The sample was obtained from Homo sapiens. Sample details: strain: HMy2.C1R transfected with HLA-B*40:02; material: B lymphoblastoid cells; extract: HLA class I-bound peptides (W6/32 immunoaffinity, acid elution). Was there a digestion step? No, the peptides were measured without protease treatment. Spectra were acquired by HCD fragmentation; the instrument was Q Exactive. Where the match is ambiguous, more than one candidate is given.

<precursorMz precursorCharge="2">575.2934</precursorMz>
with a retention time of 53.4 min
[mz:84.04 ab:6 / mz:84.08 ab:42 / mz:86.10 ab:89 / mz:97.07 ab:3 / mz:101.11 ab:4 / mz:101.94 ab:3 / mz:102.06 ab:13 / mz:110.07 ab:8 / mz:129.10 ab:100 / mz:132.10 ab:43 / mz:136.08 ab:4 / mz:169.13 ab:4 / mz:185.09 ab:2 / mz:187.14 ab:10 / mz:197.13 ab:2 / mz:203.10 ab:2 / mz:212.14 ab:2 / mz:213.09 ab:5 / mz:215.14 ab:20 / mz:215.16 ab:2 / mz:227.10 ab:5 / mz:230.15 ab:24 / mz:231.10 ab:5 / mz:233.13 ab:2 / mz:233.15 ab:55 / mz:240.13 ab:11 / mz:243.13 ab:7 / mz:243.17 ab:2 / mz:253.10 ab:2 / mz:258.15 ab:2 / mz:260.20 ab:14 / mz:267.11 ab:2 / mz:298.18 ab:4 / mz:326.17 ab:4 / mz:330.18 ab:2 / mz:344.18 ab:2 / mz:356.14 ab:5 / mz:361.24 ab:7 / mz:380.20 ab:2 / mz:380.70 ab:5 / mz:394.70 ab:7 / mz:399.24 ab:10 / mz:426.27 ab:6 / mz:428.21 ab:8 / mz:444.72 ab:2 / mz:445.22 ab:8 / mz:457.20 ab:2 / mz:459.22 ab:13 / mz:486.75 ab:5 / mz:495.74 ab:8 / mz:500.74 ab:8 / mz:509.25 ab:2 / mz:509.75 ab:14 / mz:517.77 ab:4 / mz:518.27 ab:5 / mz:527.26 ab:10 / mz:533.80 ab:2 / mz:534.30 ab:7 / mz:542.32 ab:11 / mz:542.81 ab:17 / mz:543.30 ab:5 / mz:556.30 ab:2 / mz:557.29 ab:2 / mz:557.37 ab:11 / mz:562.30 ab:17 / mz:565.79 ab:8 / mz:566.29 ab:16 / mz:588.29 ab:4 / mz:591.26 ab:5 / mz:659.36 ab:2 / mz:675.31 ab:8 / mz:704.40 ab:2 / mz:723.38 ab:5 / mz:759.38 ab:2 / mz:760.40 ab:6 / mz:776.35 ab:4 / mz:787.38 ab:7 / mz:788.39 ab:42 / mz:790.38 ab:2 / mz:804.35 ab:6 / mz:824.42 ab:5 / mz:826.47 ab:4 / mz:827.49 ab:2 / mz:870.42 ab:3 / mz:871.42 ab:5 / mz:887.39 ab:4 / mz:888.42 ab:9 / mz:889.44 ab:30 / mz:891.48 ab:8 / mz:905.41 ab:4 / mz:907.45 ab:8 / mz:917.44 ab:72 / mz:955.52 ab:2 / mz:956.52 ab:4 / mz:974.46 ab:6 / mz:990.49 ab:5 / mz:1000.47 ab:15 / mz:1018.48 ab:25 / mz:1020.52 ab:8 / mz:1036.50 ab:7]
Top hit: IERYPEETL
Confidence: high
Other candidates: none
Calculated monoisotopic mass: 1148.5714 Da | Precursor error: +0.8 ppm | Share of listed intensity explained: 55% | Protein: DNA-dependent protein kinase catalytic subunit (PRKDC, P78527) | Location: 3472-3480 | Taxon: Homo sapiens | Observed mass: 1148.572 Da
Fragment annotation: 84.04 [Imm-E-H2O] | 86.10 [Imm-L/I] | 102.06 [Imm-E] | 132.10 [y1] | 136.08 [Imm-Y] | 203.10 [internal-ET-CO] | 213.09 [internal-ET-H2O] | 215.14 [a2] | 227.10 [internal-PE] | 231.10 [internal-ET] | 233.15 [y2] | 243.13 [b2] | 330.18 [b5^2+] | 344.18 [y3-H2O] | 356.14 [internal-PEE] | 394.70 [b6^2+] | 399.24 [b3] | 445.22 [y7-H2O^2+] | 459.22 [b7^2+] | 500.74 [b8-H2O^2+] | 509.75 [b8^2+] | 534.30 [a4] | 562.30 [b4] | 566.29 [p-H2O^2+] | 588.29 [y5] | 659.36 [b5] | 760.40 [a6] | 788.39 [b6] | 889.44 [y7-H2O] | 907.45 [y7] | 917.44 [b7] | 990.49 [a8] | 1000.47 [b8-H2O] | 1018.48 [b8] | 1036.50 [y8]
Likely co-fragmented peptide: KEWM(ox)PVTKL, 2+, precursor 574.31. Ions: 258.15 [b2] | 260.20 [y2] | 361.24 [y3] | 557.37 [y5] | 591.26 [b4] | 704.40 [y6] | 787.38 [b6]